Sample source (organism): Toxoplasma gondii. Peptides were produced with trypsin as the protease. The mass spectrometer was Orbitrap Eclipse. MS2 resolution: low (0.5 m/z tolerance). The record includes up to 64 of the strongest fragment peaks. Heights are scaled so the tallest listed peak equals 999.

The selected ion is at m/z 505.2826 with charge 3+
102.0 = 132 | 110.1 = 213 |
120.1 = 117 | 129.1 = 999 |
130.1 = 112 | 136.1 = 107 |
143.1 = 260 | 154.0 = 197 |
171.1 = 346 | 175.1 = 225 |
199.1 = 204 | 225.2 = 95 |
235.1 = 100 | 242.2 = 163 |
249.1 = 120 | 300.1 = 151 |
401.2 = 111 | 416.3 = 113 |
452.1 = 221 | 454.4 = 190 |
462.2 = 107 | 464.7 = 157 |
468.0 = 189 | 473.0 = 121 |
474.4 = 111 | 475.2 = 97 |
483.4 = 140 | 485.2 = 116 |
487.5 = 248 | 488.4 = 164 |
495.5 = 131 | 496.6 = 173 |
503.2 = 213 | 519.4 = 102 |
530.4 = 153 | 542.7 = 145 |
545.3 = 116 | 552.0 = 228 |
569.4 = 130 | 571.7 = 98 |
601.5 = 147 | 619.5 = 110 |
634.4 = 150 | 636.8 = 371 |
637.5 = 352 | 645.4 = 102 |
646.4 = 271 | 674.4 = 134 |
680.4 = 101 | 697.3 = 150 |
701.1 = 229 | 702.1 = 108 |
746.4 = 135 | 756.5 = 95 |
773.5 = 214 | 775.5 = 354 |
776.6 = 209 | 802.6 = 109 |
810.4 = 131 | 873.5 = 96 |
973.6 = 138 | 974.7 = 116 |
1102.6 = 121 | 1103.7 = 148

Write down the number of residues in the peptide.
13 residues in total.

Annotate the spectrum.
416.3 is y3 +LRK, 530.4 is y4 +N, 773.5 is y6 +NE, 452.1 is y7++ +E, 973.6 is y8 +A, 487.5 is y8++, 1102.6 is y9 +E, 552.0 is y9++, 601.5 is y10++ +V, 636.8 is y11++ +A, 701.1 is y12++ +K, 242.2 is b2 +LK, 129.1 is y1-H2O, 225.2 is b2-NH3

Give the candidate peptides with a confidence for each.
LKAVEAENENLRK
Estimated confidence: confident

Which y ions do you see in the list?
y3, y4, y6, y7, y8, y9, y10, y11 and y12.

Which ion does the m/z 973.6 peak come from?
The ion at m/z 973.6 is y8, corresponding to the last 8 residues (AENENLRK), charge 1+.